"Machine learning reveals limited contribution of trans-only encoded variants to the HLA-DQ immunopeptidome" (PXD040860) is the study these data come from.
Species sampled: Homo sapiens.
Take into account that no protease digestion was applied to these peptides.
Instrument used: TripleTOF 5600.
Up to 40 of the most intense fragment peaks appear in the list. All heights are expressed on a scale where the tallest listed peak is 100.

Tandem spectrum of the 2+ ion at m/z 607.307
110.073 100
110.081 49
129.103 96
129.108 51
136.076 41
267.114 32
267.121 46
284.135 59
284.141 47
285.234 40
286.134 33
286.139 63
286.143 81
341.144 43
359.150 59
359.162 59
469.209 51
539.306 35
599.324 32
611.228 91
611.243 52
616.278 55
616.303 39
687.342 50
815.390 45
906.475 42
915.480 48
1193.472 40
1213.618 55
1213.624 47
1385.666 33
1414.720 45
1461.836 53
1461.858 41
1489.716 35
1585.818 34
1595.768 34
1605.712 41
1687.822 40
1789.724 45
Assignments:
284.14	y(3)
341.14	y(4)
469.21	y(5)
616.28	y(6)
687.34	y(7)
815.39	y(8)
286.14	b(3)
110.07	Imm-H
Candidate peptides: {"IGDLQAFQGHGA": 0.99}
PTMs: none
Molecular formula: C53H80N16O17
Calculated mass: 1212.5887 Da
Matched intensity: 24%
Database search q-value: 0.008
Protein's organism: Homo sapiens
Neutral mass: 1212.599 Da
Stretches of unproven order: I1-D3, H10-A12